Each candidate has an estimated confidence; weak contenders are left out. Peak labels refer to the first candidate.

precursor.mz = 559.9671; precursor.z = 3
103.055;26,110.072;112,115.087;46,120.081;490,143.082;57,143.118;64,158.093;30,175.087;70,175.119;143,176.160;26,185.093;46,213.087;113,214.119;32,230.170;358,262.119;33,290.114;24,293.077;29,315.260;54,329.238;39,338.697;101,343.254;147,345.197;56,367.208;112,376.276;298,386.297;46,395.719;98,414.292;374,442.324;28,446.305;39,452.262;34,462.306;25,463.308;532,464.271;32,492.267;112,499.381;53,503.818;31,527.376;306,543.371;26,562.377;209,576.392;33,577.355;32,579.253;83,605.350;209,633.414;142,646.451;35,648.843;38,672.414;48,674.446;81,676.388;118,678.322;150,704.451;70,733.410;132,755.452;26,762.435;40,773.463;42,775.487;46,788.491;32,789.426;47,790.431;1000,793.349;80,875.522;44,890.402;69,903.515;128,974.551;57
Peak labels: {"imm F": 120.08, "y1-NH3": 158.09, "y1": 175.12, "whole tag": 230.17, "a1": 315.26, "b1": 343.25, "a2": 386.30, "b2": 414.29, "a3": 499.38, "b3": 527.38, "y4": 579.25, "a4": 646.45, "b4": 674.45, "y5": 678.32, "b5": 788.49, "y6": 793.35, "y7": 890.40}
ID: [TMT6plex]-LALFNPDVSW[Oxidation]DR
Conf.: likely, 70%
Other candidates: something unlisted (unlikely, 30%)
Neutral mass: 1676.879 Da

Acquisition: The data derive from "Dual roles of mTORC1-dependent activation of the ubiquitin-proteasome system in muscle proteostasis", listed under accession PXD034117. Sample species: Mus musculus. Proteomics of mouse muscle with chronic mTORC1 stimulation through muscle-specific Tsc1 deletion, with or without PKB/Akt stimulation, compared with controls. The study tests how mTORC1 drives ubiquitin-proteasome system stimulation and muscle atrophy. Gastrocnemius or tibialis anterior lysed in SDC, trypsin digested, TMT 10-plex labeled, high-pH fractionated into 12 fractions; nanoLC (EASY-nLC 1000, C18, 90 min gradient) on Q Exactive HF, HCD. Sample conditions: material: skeletal muscle. Digestion protease: trypsin. What were the spectra measured on? Q Exactive HF.